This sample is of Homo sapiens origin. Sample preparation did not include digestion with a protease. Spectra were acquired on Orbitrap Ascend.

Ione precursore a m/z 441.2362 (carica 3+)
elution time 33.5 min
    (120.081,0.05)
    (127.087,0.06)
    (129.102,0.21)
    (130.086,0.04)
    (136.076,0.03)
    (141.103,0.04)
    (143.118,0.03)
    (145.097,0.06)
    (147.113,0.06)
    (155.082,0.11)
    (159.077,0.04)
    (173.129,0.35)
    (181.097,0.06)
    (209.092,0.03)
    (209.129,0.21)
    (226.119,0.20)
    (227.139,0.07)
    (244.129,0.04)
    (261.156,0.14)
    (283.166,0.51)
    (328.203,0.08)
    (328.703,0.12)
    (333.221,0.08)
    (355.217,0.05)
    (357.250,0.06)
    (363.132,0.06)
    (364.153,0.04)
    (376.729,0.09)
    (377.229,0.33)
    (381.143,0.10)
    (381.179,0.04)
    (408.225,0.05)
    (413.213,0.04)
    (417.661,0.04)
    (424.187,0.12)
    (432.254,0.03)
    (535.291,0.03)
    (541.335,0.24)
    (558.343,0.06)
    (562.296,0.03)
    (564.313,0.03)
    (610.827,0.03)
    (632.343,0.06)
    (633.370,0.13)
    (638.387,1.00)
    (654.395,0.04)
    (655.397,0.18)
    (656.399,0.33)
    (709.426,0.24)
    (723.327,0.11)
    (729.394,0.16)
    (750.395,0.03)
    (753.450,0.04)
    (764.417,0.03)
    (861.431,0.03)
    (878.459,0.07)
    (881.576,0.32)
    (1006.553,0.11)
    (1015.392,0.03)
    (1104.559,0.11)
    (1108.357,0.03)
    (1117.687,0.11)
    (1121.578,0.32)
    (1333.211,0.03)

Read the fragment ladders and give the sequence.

The neutral mass is 1320.687 Da for the 3+ precursor at m/z 441.2362.

y series | from C-terminus | start H2O + H+ (19.018):
y1 147.113: +128.095 = K
y2 261.156: +114.043 = N
y3 408.225: +147.069 = F
y5 633.370: +225.145 = a gap (could be K + P, in either order)
y6 764.417: +131.047 = M
y7 878.459: +114.042 = N
y8 1006.553: +128.094 = K
y9 1121.578: +115.025 = D
The whole peptide (MH+) lies 200.12 above the last y ion, matching a gap (could be L/I + S, or T + V, in either order)

Sequence with mass gaps: <gap 200.12>DKNM<gap 225.145>FNK.

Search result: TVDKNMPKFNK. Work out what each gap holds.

Gap 200.12 -> TV (200.116)
Gap 225.145 -> PK (225.148)
Its calculated mass is 1320.686 Da, and the precursor gives 1320.687.

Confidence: near certain
Fragment annotation: imm F = 120.08; y1-H2O = 129.10; y1-NH3 = 130.09; y1 = 147.11; a2 = 173.13; y2-NH3 = 244.13; y2 = 261.16; y3 = 408.23; y10 2+ = 610.83; y5 = 633.37; y6 = 764.42; y7-NH3 = 861.43; y7 = 878.46; y8 = 1006.55; y9-NH3 = 1104.56; y9 = 1121.58
Further peaks fit a co-eluting peptide: ATAPPSPLK (2+), giving y3 = 357.25; y5 = 541.34; y6 = 638.39; y7 = 709.43